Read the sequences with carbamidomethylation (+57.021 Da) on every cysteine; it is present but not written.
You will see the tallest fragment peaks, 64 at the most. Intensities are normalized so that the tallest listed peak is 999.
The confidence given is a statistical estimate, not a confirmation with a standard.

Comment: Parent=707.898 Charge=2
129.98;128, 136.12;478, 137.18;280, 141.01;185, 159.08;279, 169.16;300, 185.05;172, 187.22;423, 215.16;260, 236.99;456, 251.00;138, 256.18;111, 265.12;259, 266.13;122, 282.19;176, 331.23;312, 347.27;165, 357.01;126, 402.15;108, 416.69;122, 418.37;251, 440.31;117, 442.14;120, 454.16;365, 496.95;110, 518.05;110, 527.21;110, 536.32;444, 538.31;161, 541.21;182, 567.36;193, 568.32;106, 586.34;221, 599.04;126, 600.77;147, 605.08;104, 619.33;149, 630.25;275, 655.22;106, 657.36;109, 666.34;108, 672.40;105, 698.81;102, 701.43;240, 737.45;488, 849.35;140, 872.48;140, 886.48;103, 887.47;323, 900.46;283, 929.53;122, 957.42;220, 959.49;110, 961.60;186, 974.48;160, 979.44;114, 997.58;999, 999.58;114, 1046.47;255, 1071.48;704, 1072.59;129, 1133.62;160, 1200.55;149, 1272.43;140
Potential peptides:
* APLK(+8)PYPVSPSDK(+8), probability 99%
Molecular formula: C53[13C]12H103N11[15N]4O19
Monoisotopic mass: 1413.7839 Da
Cleavages seen: 8 of 12
Protein: Isoleucine--tRNA ligase, cytoplasmic (IARS1, P41252)
Residues: 1039-1051
Interpreted peaks:
454.16,y4+
541.21,y5+
737.45,y7+
900.46,y8+
997.58,y9+
1133.62,y10+
567.36,y10++
672.40,y12++
169.16,b2+
282.19,b3+
418.37,b4+
961.60,b9+
698.81,prec-H2O++
136.12,imm(Y)

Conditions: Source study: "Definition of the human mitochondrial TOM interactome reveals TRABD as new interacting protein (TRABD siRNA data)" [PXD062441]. Source species: Homo sapiens. The sample: strain: HEK293 Flp-In T-REx; material: whole cell lysate; medium: SILAC DMEM high glucose with 10% dialyzed FBS; time: 72 h after siRNA transfection; silac mix: TRABD siRNA versus non-targeting siRNA. Cleavage enzyme: trypsin. Fragmentation was carried out by HCD, with Orbitrap Ascend as the instrument. Low-resolution MS/MS; allow 0.5 m/z on fragment masses.